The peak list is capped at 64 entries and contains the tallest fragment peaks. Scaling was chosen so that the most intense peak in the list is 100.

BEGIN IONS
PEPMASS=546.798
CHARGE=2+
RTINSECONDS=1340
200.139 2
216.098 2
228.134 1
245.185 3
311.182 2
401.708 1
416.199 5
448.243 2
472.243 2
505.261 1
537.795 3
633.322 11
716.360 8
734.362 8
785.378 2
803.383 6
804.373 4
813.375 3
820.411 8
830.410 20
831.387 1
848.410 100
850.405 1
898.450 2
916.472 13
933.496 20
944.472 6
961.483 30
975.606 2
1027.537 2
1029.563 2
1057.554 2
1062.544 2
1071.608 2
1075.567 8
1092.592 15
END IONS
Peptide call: GPRHGQTNIL
Chance of being right: 99%
Could also be: nothing close
Modified residues: none; Formula: C46H77N17O14; Calculated monoisotopic mass: 1091.5836 Da; Bonds covered: 7 of 9; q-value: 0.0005; Protein match: Magnesium transporter NIPA2 (NIPA2, Q8N8Q9)
Peak annotations:
mz,ion
200.139,NI-CO internal
216.098,TN internal
228.134,NI internal
245.185,y2
311.182,b3
416.199,b8-NH3^2
448.243,b4
472.243,b9-H2O^2
505.261,b5
537.795,precursor-H2O^2
633.322,b6
716.360,b7-H2O
734.362,b7
820.411,a8
830.410,b8-H2O
831.387,b8-NH3
848.410,b8
933.496,a9
944.472,b9-NH3
961.483,b9
1092.592,precursor

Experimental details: This one is from Homo sapiens. Sample details: strain: C1R.B*07:02; material: B-lymphoblastoid cells; genotype: transfected with HLA-B*07:02; treatment: uninfected; extract: HLA class I peptides immunopurified with W6/32 antibody; fraction: pool 2. Proteolytic digestion was not part of the sample preparation. Instrument of acquisition: Q Exactive.